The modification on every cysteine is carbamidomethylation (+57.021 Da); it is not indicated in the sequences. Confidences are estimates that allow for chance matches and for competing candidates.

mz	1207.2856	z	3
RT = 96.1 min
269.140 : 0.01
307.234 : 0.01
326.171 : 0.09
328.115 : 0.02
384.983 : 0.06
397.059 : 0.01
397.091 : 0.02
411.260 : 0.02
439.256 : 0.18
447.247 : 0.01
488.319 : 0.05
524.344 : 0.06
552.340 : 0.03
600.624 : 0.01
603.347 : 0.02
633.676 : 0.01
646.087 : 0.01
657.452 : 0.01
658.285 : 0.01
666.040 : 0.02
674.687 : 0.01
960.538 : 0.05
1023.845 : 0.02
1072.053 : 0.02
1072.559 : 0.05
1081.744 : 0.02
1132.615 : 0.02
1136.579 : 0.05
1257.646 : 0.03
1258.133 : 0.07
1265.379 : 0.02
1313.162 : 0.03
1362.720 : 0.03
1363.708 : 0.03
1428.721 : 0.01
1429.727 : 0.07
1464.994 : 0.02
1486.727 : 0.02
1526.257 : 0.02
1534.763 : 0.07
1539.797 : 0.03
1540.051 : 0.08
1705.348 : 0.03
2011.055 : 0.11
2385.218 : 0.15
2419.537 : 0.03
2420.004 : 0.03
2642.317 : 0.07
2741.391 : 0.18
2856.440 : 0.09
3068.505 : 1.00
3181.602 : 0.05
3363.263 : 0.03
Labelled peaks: 488.319 is y4, 603.347 is y5 +D, 1072.053 is y19 2+, 1136.579 is y20 2+ +E, 2385.218 is y21 +L, 1257.646 is y22 2+ +E, 2642.317 is y23 +Q, 2741.391 is y24 +V, 2856.440 is y25 +D, 1428.721 is y25 2+, 3068.505 is y27 +PD, 1534.763 is y27 2+, 3181.602 is y28 +L, 1705.348 is y30 2+ +ID, 439.256 is b4, 552.340 is b5 +L, 1313.162 is y23-NH3 2+, 1526.257 is y27-NH3 2+, 411.260 is a4, 524.344 is a5, 326.171 is internal PID, 328.115 is internal PDD
Proposed peptides:
- LPIDLPDDVQELEMPAVAVSELEEIRDDLTVR [probable, 85%]
Elemental formula: C157H259N39O56S; Calculated monoisotopic mass: 3618.8339 Da; Error: +0.3 ppm; Bonds covered: 12 of 31; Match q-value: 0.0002

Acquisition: Recorded for this sample: organism: Treponema phagedenis; material: cell pellet. The proteins were cleaved with trypsin. Data were collected on Q Exactive.